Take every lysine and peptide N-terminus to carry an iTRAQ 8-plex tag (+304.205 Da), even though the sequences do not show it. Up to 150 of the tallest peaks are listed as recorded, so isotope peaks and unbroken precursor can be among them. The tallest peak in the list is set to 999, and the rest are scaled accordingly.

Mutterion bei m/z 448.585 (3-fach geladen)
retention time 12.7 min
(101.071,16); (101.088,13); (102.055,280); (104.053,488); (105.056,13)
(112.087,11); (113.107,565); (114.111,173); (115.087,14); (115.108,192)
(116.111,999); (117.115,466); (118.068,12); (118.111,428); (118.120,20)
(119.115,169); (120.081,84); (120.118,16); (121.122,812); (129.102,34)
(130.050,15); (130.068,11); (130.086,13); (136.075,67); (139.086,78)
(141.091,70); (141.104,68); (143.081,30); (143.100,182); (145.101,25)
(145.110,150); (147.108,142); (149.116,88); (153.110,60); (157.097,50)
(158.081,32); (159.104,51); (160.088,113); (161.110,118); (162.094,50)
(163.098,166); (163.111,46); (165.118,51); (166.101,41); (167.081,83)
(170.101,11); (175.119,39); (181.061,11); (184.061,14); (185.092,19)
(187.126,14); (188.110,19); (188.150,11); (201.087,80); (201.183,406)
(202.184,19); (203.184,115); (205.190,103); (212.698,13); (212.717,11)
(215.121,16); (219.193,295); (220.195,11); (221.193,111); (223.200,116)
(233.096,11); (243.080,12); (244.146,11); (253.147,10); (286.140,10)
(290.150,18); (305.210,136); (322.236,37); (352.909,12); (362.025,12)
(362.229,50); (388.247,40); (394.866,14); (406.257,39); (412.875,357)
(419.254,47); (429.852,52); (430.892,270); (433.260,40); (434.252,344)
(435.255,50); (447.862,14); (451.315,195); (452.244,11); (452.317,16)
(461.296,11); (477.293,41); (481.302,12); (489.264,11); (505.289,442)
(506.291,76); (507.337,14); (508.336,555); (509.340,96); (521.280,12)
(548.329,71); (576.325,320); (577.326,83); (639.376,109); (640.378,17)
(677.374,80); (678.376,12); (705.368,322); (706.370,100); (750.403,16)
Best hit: EAAEMGK
Confidence in the match: confident, 99%
Molecular formula: C43[13C]14H98N14[15N]2O18S; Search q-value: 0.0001; Observed mass: 1342.733 Da; Residues the ladder does not order: none
Annotation: 451.315 y1 +K | 508.336 y2 +G | 639.376 y3 +M | 434.252 b1 +E | 505.289 b2 +A | 576.325 b3 +A | 705.368 b4 +E | 750.403 y4-H2O | 406.257 a1 | 477.293 a2 | 548.329 a3 | 677.374 a4 | 102.055 E immonium | 104.053 M immonium | 305.210 tag ion | 113.107 tag reporter | 114.111 tag reporter | 115.108 tag reporter | 116.111 tag reporter | 117.115 tag reporter | 118.111 tag reporter | 118.120 tag reporter | 119.115 tag reporter | 120.118 tag reporter | 121.122 tag reporter | 105.056 M immonium M+1 | 435.255 b1 M+1 | 452.317 y1 M+1 | 506.291 b2 M+1 | 509.340 y2 M+1 | 577.326 b3 M+1 | 640.378 y3 M+1 | 678.376 a4 M+1 | 706.370 b4 M+1

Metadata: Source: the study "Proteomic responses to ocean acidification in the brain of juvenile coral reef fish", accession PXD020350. Sample: Acanthochromis polyacanthus. The digest was prepared with trypsin. Measured on Q Exactive HF.